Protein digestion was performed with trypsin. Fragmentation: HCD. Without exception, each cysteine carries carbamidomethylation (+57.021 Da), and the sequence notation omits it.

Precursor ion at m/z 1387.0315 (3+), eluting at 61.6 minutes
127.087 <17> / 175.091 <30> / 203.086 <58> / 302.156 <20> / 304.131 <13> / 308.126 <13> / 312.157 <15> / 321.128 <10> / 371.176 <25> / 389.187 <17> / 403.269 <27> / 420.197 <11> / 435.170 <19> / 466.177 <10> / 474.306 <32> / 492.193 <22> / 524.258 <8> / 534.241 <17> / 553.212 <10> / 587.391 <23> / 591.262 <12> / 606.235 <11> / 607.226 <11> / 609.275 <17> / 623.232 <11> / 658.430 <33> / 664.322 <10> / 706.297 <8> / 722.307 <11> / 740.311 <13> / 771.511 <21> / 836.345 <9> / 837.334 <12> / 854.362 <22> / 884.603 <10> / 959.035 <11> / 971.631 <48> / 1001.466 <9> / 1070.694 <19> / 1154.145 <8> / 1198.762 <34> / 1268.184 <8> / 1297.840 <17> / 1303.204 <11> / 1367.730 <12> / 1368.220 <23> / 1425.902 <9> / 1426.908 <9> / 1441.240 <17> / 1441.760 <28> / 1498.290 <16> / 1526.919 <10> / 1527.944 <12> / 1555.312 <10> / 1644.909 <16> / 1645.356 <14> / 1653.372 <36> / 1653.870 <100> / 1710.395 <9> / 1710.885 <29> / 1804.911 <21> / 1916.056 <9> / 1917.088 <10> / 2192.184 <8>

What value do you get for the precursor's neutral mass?
By the relation M = (m/z − 1.00728) × 3, M is 4158.073 Da.

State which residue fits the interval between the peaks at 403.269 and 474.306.
With a residue mass of 71.037, alanine (A) matches the gap of 71.037.

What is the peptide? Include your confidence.
* AMVSYGMNPVDLFEANDLFESGNMTQVQVSLLALAGKAK: 0.99

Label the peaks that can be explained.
{"175.091": "a2", "203.086": "b2", "302.156": "b3", "308.126": "internal-SYG", "312.157": "internal-PVD", "371.176": "b4-H2O", "389.187": "b4", "403.269": "y4", "466.177": "internal-YGMN", "474.306": "y5", "534.241": "b5-H2O", "587.391": "y6", "591.262": "b6-H2O", "609.275": "b6", "658.430": "y7", "722.307": "b7-H2O", "740.311": "b7", "771.511": "y8", "836.345": "b8-H2O", "837.334": "b8-NH3", "854.362": "b8", "884.603": "y9", "971.631": "y10", "1070.694": "y11", "1198.762": "y12", "1297.840": "y13", "1303.204": "y25^2+", "1367.730": "y26^2+", "1425.902": "y14", "1426.908": "y14 13C", "1441.240": "y27^2+", "1526.919": "y15", "1555.312": "y29^2+", "1653.372": "y31^2+", "1653.870": "y31^2+ 13C", "1710.395": "y32^2+", "1710.885": "y32^2+ 13C", "1916.056": "y19", "2192.184": "y21"}

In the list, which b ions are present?
b2, b3, b4, b6, b7 and b8.